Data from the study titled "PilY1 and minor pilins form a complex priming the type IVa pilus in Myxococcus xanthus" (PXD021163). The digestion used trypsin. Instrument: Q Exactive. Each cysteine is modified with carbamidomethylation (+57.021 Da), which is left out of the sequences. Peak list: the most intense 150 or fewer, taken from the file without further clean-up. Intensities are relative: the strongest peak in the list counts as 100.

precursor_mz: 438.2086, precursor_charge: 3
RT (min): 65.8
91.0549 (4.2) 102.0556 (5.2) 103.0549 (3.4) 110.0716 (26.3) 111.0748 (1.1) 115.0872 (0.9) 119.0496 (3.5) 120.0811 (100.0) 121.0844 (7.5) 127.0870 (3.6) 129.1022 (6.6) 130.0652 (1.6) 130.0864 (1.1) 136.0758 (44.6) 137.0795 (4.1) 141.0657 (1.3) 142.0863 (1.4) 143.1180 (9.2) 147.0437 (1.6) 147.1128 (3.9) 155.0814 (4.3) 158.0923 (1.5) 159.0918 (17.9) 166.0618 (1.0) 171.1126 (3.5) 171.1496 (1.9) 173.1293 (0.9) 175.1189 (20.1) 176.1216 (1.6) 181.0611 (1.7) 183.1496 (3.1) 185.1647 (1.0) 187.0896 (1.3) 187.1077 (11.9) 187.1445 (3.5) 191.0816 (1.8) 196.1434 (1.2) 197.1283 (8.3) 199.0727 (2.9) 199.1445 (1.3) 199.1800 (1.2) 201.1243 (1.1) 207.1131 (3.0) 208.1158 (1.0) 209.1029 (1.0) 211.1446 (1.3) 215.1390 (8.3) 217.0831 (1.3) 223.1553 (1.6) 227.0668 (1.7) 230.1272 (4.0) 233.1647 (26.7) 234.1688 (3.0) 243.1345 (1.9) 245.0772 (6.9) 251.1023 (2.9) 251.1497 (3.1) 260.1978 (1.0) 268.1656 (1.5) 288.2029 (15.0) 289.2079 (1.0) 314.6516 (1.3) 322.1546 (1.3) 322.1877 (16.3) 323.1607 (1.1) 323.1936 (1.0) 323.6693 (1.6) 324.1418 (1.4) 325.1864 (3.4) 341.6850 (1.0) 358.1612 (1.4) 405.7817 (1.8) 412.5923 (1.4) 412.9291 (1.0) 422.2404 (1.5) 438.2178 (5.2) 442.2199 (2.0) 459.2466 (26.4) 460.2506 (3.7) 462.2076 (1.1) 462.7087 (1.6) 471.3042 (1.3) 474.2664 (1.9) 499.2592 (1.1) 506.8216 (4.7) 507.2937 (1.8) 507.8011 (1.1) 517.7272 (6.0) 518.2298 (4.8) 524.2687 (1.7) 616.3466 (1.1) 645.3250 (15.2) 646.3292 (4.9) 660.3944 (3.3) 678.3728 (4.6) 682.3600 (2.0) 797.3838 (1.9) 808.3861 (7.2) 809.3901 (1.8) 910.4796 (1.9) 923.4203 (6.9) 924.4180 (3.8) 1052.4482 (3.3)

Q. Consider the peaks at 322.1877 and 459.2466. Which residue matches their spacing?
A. A difference of 137.0589 is observed; it matches histidine (H), residue mass 137.0589.

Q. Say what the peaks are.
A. 120.0811 immonium F; 136.0758 immonium Y; 233.1647 a2; 459.2466 y3; 110.0716 immonium H; 175.1189 y1; 159.0918 immonium W; 322.1877 y2; 645.3250 y4; 215.1390 IE-CO internal; 121.0844 immonium F M+1; 808.3861 y5; 923.4203 y6; 245.0772 ED internal; 517.7272 y7-H2O^2; 102.0556 immonium E; 646.3292 y4 M+1; 518.2298 y7-H2O^2 M+1; 137.0795 immonium Y M+1; 230.1272 y3^2; 924.4180 y6 M+1; 460.2506 y3 M+1; 1052.4482 y7; 234.1688 a2 M+1; 442.2199 y3-NH3; 243.1345 IE internal; 809.3901 y5 M+1; 227.0668 ED-H2O internal; 176.1216 y1 M+1; 158.0923 y1-NH3; 358.1612 IED internal; 217.0831 ED-CO internal; 314.6516 y4-NH3^2; 111.0748 immonium H M+1; 462.2076 y6^2; 323.1936 y2 M+1

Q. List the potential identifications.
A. FIEDYWHFR
Assignment confidence: 99%

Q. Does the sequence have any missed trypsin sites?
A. Zero missed sites.

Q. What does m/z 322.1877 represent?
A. You are looking at y2 at m/z 322.1877, which corresponds to the last 2 residues (FR), charge 1+.

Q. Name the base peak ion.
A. The ion immonium F gives the peak at m/z 120.0811; it corresponds to the immonium ion of phenylalanine.